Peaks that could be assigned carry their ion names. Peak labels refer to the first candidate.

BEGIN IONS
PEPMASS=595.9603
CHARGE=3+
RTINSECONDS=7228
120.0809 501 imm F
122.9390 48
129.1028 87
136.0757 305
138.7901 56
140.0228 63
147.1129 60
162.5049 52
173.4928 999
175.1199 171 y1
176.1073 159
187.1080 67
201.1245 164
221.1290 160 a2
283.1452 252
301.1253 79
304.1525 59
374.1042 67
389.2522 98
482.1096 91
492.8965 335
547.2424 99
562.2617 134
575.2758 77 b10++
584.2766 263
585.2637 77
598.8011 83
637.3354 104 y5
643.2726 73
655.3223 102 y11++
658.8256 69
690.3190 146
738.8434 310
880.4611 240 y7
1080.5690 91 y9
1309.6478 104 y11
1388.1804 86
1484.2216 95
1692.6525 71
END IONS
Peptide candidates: {"FTDINDSLGK[Carboxymethyl]LDFSR": 0.40}
Measured neutral mass: 1784.859 Da

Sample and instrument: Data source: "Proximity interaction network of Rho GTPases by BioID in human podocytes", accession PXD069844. The origin of the sample is Homo sapiens. Sample details: material: immortalized podocytes, streptavidin pulldown; treatment: BioID bait Rac1; genotype: wild type. Enzyme: trypsin. Instrument = Orbitrap Fusion.